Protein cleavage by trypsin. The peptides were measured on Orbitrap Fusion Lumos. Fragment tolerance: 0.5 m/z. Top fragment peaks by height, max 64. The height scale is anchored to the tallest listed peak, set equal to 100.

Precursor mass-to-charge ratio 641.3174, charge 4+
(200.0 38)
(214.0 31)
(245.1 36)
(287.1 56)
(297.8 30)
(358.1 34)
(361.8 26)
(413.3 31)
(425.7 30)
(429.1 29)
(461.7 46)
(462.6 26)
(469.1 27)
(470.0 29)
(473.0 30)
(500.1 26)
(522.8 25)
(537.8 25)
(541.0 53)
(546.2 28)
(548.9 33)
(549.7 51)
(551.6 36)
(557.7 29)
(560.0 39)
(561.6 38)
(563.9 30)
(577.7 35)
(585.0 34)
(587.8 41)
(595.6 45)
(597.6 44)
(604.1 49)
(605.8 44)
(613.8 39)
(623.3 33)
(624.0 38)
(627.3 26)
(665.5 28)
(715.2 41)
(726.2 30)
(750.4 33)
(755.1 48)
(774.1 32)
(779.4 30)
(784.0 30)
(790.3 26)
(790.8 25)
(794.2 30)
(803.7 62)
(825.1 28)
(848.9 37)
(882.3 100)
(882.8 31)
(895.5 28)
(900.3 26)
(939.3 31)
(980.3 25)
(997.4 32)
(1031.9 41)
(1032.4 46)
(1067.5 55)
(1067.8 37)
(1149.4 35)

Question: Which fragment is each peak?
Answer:
ion	m/z
y8+	750.4
y12+	1149.4
y17++	803.7
y18+++ +A	560.0
y19++ +S	882.3
y20++ +L	939.3
y22++ +AD	1032.4
y23++ +A	1067.5
y26+++ +SGA	784.0
b3+ +AAA	214.0
b5+ +SG	358.1
b6+ +A	429.1
b7+ +A	500.1

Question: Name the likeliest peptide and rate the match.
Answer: AAASGAAADLSAAADKAKAEAGSAMADAK, probability 99%

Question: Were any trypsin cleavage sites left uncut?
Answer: 2 missed, following K16 and K18.